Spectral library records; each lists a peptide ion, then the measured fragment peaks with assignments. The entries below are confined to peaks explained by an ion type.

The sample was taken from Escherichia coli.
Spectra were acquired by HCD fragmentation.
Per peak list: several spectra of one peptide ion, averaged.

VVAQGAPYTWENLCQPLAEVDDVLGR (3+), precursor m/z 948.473
m/z 101.071, intensità 32 immonium Q
m/z 102.055, intensità 14 immonium E
m/z 136.075, intensità 59 immonium Y
m/z 159.091, intensità 52 immonium W
m/z 169.096, intensità 15 int. AP
m/z 171.149, intensità 37 a2
m/z 175.118, intensità 22 y1
m/z 183.149, intensità 45 int. PL-CO
m/z 185.127, intensità 17 int. LA
m/z 186.087, intensità 12 int. QG
m/z 199.144, intensità 30 b2
m/z 200.103, intensità 16 int. AQ
m/z 200.139, intensità 15 int. NL-CO
m/z 211.144, intensità 25 int. PL
m/z 216.097, intensità 11 int. EN-CO
m/z 226.082, intensità 10 int. EN-H2O
m/z 228.134, intensità 30 int. NL
m/z 232.140, intensità 18 y2
m/z 233.128, intensità 12 int. PY-CO
m/z 244.092, intensità 11 int. EN
m/z 261.123, intensità 17 int. PY
m/z 270.180, intensità 9 b3
m/z 282.180, intensità 13 int. PLA
m/z 288.133, intensità 11 int. TW
m/z 299.170, intensità 17 int. VAQ
m/z 344.160, intensità 20 int. PYT-H2O
m/z 345.223, intensità 12 y3
m/z 362.170, intensità 20 int. PYT
m/z 398.239, intensità 10 b4
m/z 411.222, intensità 11 int. PLAE
m/z 444.292, intensità 54 y4
m/z 526.299, intensità 15 b6
m/z 559.318, intensità 46 y5
m/z 674.346, intensità 26 y6
m/z 677.291, intensità 13 int. PYTWE
m/z 773.414, intensità 33 y7
m/z 791.332, intensità 14 int. PYTWEN
m/z 902.456, intensità 36 y8
m/z 973.492, intensità 54 y9
m/z 1086.572, intensità 19 y10
m/z 1183.629, intensità 100 y11
m/z 1294.657, intensità 11 y12-NH3
m/z 1414.694, intensità 20 y13
Probability: 0.99